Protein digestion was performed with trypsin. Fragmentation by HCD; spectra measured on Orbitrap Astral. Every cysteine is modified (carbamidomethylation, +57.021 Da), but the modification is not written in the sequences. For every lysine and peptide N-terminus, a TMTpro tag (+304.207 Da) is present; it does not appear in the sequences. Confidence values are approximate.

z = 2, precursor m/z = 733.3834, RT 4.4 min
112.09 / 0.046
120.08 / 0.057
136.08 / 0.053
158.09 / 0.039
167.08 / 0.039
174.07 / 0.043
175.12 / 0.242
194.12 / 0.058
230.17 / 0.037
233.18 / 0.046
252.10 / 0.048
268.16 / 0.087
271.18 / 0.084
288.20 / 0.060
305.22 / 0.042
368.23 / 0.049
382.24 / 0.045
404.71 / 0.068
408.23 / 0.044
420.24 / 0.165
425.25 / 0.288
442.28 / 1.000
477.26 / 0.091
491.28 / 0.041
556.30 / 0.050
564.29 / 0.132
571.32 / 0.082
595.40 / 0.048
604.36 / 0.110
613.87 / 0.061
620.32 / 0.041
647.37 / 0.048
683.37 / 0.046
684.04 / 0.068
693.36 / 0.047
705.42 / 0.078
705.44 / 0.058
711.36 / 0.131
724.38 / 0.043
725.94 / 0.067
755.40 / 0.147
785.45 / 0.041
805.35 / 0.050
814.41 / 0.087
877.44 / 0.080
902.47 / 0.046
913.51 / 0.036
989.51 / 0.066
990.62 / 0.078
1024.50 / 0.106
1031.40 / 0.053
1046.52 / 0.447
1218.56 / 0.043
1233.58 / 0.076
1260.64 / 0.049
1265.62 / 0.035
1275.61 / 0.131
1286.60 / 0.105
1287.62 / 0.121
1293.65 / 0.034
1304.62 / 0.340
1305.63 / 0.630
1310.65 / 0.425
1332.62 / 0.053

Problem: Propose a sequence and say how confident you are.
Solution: DGSFPSEPGLR - 99%

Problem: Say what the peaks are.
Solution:
175.12: y(1)+
288.20: y(2)+
442.28: y(4)+
571.32: y(5)+
755.40: y(7)+
902.47: y(8)+
989.51: y(9)+
1046.52: y(10)+
420.24: b(1)+
477.26: b(2)+
564.29: b(3)+
711.36: b(4)+
1024.50: b(7)+
158.09: y(1)-NH3+
271.18: y(2)-NH3+
425.25: y(4)-NH3+
693.36: b(4)-H2O+
877.44: b(6)-H2O+
683.37: a(4)+
724.38: prec-H2O++
268.16: int. PGL
112.09: imm(R-NH3)
120.08: imm(F)